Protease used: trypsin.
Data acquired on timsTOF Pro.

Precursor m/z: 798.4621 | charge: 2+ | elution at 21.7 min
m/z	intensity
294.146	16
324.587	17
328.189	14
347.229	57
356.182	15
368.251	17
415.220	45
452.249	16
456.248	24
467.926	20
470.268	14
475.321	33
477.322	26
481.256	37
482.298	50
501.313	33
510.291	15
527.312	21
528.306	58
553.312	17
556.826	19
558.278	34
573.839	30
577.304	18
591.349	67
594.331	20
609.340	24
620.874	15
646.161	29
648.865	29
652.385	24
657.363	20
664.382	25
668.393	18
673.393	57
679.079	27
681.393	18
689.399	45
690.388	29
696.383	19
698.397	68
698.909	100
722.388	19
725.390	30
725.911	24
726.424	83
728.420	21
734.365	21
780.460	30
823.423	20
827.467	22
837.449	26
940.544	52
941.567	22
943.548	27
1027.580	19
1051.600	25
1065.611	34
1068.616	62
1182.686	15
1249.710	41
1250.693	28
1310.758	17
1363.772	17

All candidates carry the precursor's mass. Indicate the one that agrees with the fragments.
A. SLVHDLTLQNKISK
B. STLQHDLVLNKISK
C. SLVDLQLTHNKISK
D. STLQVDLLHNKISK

C

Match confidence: 99%
Identified fragments: 328.19 int LVD | 347.23 y3 | 415.22 b4 | 456.25 int VDLQ | 475.32 y4 | 510.29 b5-H2O | 528.31 b5 | 591.35 y10++ | 648.87 y11++ | 689.40 y12-H2O++ | 698.40 y12++ | 726.42 y6 | 827.47 y7 | 940.54 y8 | 1051.60 y9-NH3 | 1068.62 y9 | 1249.71 b11